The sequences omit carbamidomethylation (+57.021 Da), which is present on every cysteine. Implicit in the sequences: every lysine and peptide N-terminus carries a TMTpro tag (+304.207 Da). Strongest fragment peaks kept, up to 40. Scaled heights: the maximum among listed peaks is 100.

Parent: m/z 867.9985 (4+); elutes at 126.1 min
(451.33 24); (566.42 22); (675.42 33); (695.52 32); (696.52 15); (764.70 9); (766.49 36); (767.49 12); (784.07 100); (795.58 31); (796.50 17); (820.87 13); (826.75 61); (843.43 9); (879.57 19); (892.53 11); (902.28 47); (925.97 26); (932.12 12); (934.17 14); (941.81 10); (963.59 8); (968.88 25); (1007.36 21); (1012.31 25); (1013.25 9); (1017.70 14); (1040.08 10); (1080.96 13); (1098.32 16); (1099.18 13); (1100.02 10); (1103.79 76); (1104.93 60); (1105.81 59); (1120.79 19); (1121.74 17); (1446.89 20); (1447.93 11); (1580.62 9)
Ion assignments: y1 +K 451.33, y2 +D 566.42, y3 +E 695.52, y4 +A 766.49, y5 +L 879.57, y7 +QI 1120.79, y9++ +ND 675.42, y10 +P 1446.89, y13++ +SLK 1040.08, y15+++ +KY 892.53, y18+++ +FLD 1017.70, b4 795.58, b9++ 1012.31, b12+++ +PND 784.07, b13+++ +Q 826.75, b15+++ +IL 902.28, b16+++ +A 925.97, b18+++ +ED 1007.36, y3 isotope 696.52, y4 isotope 767.49, b4 isotope 796.50, y10 isotope 1447.93
Best hit: DFLDKYSLKPNDQILAEDK - 99%
Chemical formula: C133[13C]28H258N28[15N]8O46; Matched intensity: 61%; Bonds covered: 12 of 18; Protein match: Adenosine kinase (ADK, P55263); Residues: 43-61; Organism: Homo sapiens; Precursor neutral mass: 3467.965 Da

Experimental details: The biological material was derived from Homo sapiens. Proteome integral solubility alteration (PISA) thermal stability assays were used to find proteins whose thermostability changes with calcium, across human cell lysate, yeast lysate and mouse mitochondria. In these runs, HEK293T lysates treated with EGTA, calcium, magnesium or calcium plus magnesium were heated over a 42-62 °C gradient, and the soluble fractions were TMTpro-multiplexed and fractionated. Conditions of this sample: strain: HEK293T; material: cell lysate, soluble fraction after heating; treatment: thermal gradient 42-62 °C (PISA); fraction: 2. The digest was prepared with trypsin. These are CID spectra acquired on Orbitrap Eclipse. Fragment tolerance: 0.5 m/z.